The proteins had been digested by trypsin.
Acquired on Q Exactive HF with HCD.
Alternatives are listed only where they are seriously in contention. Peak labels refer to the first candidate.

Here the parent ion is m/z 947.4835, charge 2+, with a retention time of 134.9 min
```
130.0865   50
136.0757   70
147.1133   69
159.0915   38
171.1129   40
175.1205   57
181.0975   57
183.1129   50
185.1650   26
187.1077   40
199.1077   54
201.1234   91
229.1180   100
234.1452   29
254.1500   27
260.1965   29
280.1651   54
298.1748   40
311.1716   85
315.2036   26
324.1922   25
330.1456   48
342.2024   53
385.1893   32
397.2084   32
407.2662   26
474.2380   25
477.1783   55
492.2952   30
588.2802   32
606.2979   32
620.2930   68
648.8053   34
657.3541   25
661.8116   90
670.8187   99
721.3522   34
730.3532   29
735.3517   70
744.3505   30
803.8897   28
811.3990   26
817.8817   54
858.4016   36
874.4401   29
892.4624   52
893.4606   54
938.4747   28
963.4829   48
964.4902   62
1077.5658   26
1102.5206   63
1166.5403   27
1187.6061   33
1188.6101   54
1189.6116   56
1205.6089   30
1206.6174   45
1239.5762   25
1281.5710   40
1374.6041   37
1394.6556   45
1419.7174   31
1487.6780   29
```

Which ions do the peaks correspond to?
  147.1133 y1 +K
  260.1965 y2 +L
  407.2662 y3 +F
  858.4016 b7
  1102.5206 b9 +ML
  1239.5762 b10 +H
  620.2930 b10++
  670.8187 b11++ +T
  1487.6780 b12 +F
  744.3505 b12++
  817.8817 b13++ +F
  874.4401 b14++ +L
  130.0865 y1-NH3
  661.8116 b11-H2O++
  735.3517 b12-H2O++
  938.4747 precursor-H2O++

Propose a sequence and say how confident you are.
SEEQRLDMLHTFFLK
Confidence: 99%
Other contenders: none found

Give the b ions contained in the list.
b7, b9, b10, b11, b12, b13 and b14.